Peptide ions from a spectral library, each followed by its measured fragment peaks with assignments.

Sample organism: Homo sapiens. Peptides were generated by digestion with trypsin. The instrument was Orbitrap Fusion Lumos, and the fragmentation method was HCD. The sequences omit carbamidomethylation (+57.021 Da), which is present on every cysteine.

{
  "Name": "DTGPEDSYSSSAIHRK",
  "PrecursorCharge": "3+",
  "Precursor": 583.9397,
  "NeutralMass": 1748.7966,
  "mz": [110.071, 120.081, 126.055, 127.087, 129.066, 129.102, 130.086, 133.043, 136.076, 144.066, 147.113, 155.081, 171.077, 173.093, 175.119, 183.150, 189.087, 199.071, 199.107, 217.082, 223.109, 227.102, 231.124, 256.094, 284.124, 303.215, 342.130, 398.239, 399.153, 399.733, 440.273, 443.248, 492.909, 524.784, 553.359, 555.268, 562.970, 568.299, 569.287, 624.396, 625.809, 626.306, 632.308, 641.340, 681.330, 690.329, 697.336, 711.426, 738.854, 739.366, 757.399, 767.368, 798.458, 810.440, 827.458, 868.471, 885.489, 942.495, 1012.482, 1048.552, 1135.580, 1250.602, 1251.619, 1379.653],
  "h": [88, 32, 25, 68, 18, 91, 16, 22, 59, 95, 27, 54, 15, 10, 38, 18, 100, 69, 26, 34, 17, 29, 11, 19, 17, 22, 31, 17, 14, 13, 50, 24, 29, 15, 30, 14, 20, 30, 11, 28, 38, 45, 18, 15, 31, 35, 23, 34, 30, 23, 14, 35, 45, 15, 24, 11, 79, 15, 11, 28, 25, 17, 19, 14],
  "label": ["imm. H", "", "", "internal GP-CO", "", "y(1)-H2O", "y(1)-NH3", "", "imm. Y", "", "y(1)", "internal GP", "", "", "", "", "a(2)", "b(2)-H2O", "internal PE-CO", "b(2)", "", "internal PE", "", "b(3)-H2O", "internal GPE", "y(2)", "internal PED", "", "internal GPED", "y(7)^2+", "y(3)", "y(8)^2+", "y(13)^3+", "y(9)^2+", "y(4)", "", "", "y(10)^2+", "", "y(5)", "y(11)^2+", "y(11)^2+ iso1", "", "", "y(12)-H2O^2+", "y(12)^2+", "", "y(6)", "y(13)^2+", "", "", "y(14)^2+", "y(7)", "", "", "y(8)-NH3", "y(8)", "", "", "y(9)", "y(10)", "y(11)", "", "y(12)"]
}
Certainty: firm, 99%

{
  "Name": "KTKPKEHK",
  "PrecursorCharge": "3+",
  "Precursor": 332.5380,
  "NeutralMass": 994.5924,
  "mz": [110.071, 120.081, 120.091, 129.067, 129.102, 130.086, 136.076, 147.113, 156.077, 158.092, 159.113, 175.119, 183.150, 186.125, 187.107, 191.118, 195.089, 199.108, 207.113, 214.895, 226.118, 227.105, 244.093, 244.128, 258.149, 266.162, 282.121, 284.172, 288.202, 294.145, 294.844, 319.685, 324.131, 349.672, 355.205, 373.209, 377.710, 387.270, 393.238, 410.213, 428.224, 441.759, 534.340, 541.311, 594.378, 616.326, 622.356, 638.360, 684.419, 736.411],
  "h": [39, 100, 8, 5, 78, 25, 32, 33, 6, 6, 6, 25, 14, 4, 5, 8, 7, 11, 7, 5, 6, 7, 8, 6, 5, 8, 9, 8, 9, 6, 10, 7, 6, 7, 8, 19, 4, 5, 5, 7, 28, 13, 18, 8, 9, 6, 7, 6, 6, 5],
  "label": ["imm. H", "", "", "", "y(1)-H2O", "y(1)-NH3", "", "y(1)", "", "", "", "", "", "", "", "", "", "", "y(3)^2+", "", "", "", "", "", "", "y(2)-H2O", "", "y(2)", "", "", "", "y(5)^2+", "", "", "", "", "", "", "", "", "", "", "", "y(4)", "", "", "", "y(5)", "", ""]
}
Certainty: firm, 99%